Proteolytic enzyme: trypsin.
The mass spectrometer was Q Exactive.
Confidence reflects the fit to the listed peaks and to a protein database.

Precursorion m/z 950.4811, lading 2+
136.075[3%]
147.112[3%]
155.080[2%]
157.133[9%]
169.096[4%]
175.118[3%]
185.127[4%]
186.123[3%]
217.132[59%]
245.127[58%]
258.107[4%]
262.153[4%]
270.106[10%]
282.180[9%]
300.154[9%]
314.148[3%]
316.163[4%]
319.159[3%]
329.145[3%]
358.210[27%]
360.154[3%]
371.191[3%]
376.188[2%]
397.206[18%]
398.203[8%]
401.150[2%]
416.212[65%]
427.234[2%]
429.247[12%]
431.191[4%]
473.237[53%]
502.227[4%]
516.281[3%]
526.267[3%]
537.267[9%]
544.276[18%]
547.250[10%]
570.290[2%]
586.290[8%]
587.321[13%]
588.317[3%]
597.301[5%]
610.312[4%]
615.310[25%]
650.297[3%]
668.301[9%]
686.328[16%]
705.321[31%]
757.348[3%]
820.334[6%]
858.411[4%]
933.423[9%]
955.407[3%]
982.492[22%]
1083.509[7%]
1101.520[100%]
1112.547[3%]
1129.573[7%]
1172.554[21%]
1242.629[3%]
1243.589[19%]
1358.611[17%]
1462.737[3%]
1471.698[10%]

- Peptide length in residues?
  Peptide length = 19 residues.

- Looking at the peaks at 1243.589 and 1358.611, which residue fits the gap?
  Gap of 115.022 observed, consistent with residue mass 115.027 for aspartate (D).

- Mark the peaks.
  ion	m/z
y1 +K	147.112
y3 +GD	319.159
y4 +P	416.212
y5 +M	547.250
y7 +GT	705.321
y9 +LD	933.423
y11 +PA	1101.520
y12 +A	1172.554
y13 +A	1243.589
y14 +D	1358.611
y15 +L	1471.698
y17^2 +PF	858.411
b2 +AI	185.127
b3 +P	282.180
b4 +F	429.247
y4-H2O	398.203
y11-H2O	1083.509
a2	157.133
int(PG)	155.080
int(AP)	169.096
int(PF-CO)	217.132
int(PF)	245.127
int(DAA)	258.107
int(PGD)	270.106
int(LDA)	300.154
int(IPF)	358.210
int(LDAA)	371.191
int(PALD)	397.206
int(PFLD)	473.237
int(PFLDA)	544.276
int(PFLDAA)	615.310

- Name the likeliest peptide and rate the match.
  AIPFLDAAPALDGTMPGDK, probability 99%

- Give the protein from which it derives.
  Uncharacterized protein (PANT1444_LOCUS13076, A0A7S0EXK0), residues 46 to 64.